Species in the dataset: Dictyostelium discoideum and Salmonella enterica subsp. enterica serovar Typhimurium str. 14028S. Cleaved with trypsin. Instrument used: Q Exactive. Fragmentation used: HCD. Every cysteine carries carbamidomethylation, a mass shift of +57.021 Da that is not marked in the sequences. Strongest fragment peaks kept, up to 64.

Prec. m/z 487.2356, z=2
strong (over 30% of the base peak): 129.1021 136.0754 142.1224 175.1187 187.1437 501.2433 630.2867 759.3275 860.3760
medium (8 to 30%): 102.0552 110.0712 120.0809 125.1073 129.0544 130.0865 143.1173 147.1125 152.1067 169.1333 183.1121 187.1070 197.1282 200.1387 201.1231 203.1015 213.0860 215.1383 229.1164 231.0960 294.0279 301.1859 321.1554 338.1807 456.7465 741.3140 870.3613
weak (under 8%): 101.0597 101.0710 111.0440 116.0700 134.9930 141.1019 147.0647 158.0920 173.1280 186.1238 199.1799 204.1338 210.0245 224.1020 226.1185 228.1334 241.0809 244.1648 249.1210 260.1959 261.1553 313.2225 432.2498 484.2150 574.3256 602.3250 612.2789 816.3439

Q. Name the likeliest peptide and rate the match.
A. {"LTEEYYR": "99%"}

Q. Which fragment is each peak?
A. 102.0552 is imm E, 136.0754 is imm Y, 158.0920 is y(1)-NH3, 175.1187 is y(1), 187.1437 is a(2), 197.1282 is b(2)-H2O, 203.1015 is internal TE-CO, 213.0860 is internal TE-H2O, 215.1383 is b(2), 231.0960 is internal TE, 321.1554 is y(2)-NH3, 338.1807 is y(2), 484.2150 is y(3)-NH3, 501.2433 is y(3), 612.2789 is y(4)-H2O, 630.2867 is y(4), 741.3140 is y(5)-H2O, 759.3275 is y(5), 860.3760 is y(6)

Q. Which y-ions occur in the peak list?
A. y1, y2, y3, y4, y5 and y6.

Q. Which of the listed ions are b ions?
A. b2.

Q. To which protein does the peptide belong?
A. Actin-like protein 6A (arpD, Q54UQ7, Dictyostelium discoideum), residues 201 to 207.

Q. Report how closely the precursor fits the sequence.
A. Theoretical m/z 487.2349; mass error +1.4 ppm.